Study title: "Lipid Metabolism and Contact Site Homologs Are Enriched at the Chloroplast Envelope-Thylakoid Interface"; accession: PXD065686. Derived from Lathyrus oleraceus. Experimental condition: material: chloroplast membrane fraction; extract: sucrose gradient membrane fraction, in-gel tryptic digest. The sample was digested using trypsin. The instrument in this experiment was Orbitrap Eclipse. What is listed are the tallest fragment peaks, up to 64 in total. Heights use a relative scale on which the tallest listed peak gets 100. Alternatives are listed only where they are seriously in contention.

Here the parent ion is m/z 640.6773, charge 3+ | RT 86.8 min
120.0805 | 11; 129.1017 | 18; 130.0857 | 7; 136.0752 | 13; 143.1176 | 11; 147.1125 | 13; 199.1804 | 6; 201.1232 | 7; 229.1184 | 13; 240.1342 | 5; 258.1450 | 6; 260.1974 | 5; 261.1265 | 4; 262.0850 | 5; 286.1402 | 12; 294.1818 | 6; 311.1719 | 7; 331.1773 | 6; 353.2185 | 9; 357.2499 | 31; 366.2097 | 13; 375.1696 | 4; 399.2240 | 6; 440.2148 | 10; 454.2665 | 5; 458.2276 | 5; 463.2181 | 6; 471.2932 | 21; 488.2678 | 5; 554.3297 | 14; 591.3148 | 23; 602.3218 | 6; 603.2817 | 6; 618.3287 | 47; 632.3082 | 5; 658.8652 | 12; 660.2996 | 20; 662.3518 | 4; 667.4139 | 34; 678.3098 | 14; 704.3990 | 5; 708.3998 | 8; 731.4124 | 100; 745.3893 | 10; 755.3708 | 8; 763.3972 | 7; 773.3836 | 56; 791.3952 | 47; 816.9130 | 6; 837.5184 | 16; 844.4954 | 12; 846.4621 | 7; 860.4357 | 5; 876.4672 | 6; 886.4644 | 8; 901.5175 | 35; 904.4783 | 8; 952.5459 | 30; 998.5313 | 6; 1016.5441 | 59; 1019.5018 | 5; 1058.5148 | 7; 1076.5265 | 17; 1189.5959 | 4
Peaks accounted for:
y1-H2O	129.1017
y1-NH3	130.0857
immonium Y	136.0752
y1	147.1125
internal ID-CO	201.1232
internal ID	229.1184
internal KE-H2O	240.1342
internal KE	258.1450
y2	260.1974
internal IM[+15.9949]	261.1265
internal M[+15.9949]N	262.0850
internal IDG	286.1402
b3-H2O	311.1719
y3	357.2499
y6++	366.2097
internal IM[+15.9949]N	375.1696
internal GLID	399.2240
b4-H2O	440.2148
y4-NH3	454.2665
b4	458.2276
internal EYGL	463.2181
y4	471.2932
y5-CH4SO	554.3297
b5-H2O	603.2817
y5	618.3287
b6-H2O	660.2996
y6-CH4SO	667.4139
b6	678.3098
y6	731.4124
a7	763.3972
b7-H2O	773.3836
b7	791.3952
y8-CH4SO	837.5184
y7	844.4954
b8-H2O	886.4644
y8	901.5175
b8	904.4783
y9-CH4SO	952.5459
y9-H2O	998.5313
y9	1016.5441
b9	1019.5018
b10-H2O	1058.5148
b10	1076.5265
Best hit: EAKEYGLIDGIIM[+15.9949]NPLK
How sure: confident
PTMs: oxidation on M13